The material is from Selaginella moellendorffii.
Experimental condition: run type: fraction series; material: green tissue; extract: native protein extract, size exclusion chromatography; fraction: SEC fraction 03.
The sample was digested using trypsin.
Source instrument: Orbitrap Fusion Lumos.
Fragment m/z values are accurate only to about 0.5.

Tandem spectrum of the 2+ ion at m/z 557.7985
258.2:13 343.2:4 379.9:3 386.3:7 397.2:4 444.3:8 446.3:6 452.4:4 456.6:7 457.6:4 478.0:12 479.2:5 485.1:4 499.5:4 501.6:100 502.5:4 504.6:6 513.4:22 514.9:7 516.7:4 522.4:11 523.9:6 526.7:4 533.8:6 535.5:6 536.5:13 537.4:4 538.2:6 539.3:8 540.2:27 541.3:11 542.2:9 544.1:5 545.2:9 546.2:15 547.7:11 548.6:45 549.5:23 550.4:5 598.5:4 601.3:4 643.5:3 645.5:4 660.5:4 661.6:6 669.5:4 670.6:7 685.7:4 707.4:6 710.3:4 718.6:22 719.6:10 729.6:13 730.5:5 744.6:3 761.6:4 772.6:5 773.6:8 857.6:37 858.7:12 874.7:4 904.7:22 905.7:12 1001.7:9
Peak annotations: 258.2: y3 +PAA; 386.3: y4 +K; 661.6: y6 +FQ; 718.6: y7 +G; 904.7: y9 +GE; 1001.7: y10 +P; 501.6: y10++; 729.6: b7; 857.6: b8 +K; 478.0: b9++ +P; 513.4: b10++ +A; 548.6: precursor-H2O++; 719.6: y7 M+1; 730.5: b7 M+1; 858.7: b8 M+1; 905.7: y9 M+1
Leading candidate: LPGEGFQKPAA 99%
Modifications: none
Formula: C51H79N13O15
Mass error: +0.5 ppm
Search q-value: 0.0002
Observed mass: 1113.582 Da